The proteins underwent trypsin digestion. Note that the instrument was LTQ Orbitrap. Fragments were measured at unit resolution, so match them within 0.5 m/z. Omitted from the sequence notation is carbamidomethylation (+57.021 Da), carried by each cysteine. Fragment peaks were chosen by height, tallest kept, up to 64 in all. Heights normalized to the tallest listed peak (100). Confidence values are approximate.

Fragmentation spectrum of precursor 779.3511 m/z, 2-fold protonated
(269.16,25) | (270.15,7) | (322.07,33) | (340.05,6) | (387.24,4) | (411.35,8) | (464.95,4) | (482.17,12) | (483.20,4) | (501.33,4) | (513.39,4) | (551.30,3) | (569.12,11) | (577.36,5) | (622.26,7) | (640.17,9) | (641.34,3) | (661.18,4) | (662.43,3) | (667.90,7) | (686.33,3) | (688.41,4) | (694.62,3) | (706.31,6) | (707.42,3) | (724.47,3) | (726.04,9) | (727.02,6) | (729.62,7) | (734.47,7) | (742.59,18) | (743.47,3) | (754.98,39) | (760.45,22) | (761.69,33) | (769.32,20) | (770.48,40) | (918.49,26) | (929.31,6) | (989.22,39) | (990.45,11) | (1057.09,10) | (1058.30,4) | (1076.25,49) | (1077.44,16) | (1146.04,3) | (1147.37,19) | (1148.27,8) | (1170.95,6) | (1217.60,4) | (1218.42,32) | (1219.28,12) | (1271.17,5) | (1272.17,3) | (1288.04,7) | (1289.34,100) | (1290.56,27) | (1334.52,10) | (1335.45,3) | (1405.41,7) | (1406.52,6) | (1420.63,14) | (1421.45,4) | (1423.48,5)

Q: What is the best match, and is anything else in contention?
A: HMAAASAECQNYAK(+6)
Confidence in the match: 99%

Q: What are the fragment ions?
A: y3+ 387.24, y4+ 501.33, y7+ 918.49, y8+ 989.22, y9+ 1076.25, y10+ 1147.37, y11+ 1218.42, y12+ 1289.34, y13+ 1420.63, b2+ 269.16, b3+ 340.05, b5+ 482.17, b6+ 569.12, b7+ 640.17, b8+ 769.32, b9+ 929.31, b10+ 1057.09, b12+ 1334.52, b13+ 1405.41, b3-H2O+ 322.07, b6-H2O+ 551.30, b7-H2O+ 622.26, precursor-H2O++ 770.48, b7+ isotope 641.34, y9+ isotope 1077.44, y10+ isotope 1148.27, y11+ isotope 1219.28, b12+ isotope 1335.45, b13+ isotope 1406.52, y13+ isotope 1421.45

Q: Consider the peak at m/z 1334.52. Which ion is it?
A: The peak at m/z 1334.52 is the ion b12+, which here means the first 12 residues (HMAAASAECQNY), charge 1+.

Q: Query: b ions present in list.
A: b2, b3, b5, b6, b7, b8, b9, b10, b12 and b13.

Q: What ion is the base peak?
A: m/z 1289.34 is due to y12+, that is, the last 12 residues (AAASAECQNYAK), charge 1+.